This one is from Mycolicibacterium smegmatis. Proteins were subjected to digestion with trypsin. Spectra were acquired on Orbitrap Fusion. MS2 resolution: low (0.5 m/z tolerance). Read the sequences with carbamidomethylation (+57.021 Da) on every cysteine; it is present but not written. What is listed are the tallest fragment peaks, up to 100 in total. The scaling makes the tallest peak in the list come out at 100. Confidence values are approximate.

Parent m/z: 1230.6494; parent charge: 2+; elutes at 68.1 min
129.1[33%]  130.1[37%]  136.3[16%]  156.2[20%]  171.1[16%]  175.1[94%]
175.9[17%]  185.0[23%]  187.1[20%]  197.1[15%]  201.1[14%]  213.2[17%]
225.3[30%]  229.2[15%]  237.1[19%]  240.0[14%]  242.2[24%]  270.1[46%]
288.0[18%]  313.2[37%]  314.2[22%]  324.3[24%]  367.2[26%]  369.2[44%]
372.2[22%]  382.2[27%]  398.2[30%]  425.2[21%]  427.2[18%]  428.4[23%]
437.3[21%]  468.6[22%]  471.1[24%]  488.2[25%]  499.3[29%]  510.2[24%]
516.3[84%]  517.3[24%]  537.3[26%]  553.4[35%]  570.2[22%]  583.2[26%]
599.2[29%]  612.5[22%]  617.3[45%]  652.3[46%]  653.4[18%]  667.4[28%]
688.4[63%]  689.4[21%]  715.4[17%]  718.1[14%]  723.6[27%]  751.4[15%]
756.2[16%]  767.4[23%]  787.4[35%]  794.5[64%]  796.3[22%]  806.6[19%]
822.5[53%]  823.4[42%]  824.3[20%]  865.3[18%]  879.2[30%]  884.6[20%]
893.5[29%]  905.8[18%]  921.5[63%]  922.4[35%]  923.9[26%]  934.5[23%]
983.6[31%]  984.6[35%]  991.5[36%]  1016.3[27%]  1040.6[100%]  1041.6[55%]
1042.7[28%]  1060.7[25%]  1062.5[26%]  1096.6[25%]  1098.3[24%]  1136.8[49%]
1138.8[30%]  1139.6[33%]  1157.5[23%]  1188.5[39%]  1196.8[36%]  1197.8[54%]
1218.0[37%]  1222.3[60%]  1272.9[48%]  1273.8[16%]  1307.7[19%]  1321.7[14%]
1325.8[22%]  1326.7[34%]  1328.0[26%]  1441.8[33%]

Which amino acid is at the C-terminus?
Arginine [R].

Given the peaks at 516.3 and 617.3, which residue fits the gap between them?
The gap comes to 101.0. The residue that fits is threonine (T), residue mass 101.0.

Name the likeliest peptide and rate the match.
VAVAAGESHVVDEGVGPVVATPIMR
Estimated confidence: 99%

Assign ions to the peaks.
171.1 = b2; 175.1 = y1; 242.2 = a3; 270.1 = b3; 516.3 = y4; 517.3 = y4 13C; 570.2 = a7; 617.3 = y5; 667.4 = b8-H2O; 688.4 = y6; 689.4 = y6 13C; 787.4 = y7; 822.5 = b9; 893.5 = a10; 921.5 = b10; 922.4 = b10 13C; 983.6 = y9; 1040.6 = y10; 1041.6 = y10 13C; 1060.7 = y21 2+; 1139.6 = y11; 1196.8 = y12; 1307.7 = y13-H2O; 1321.7 = b14; 1325.8 = y13

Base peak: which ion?
The peak at m/z 1040.6 belongs to y10, i.e. the last 10 residues (GPVVATPIMR), charge 1+.

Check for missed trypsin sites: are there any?
Zero missed sites.

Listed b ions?
b2, b3, b9, b10 and b14.

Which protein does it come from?
Linear gramicidin synthetase subunit D (mps2, Q3L891), residues 602 to 626.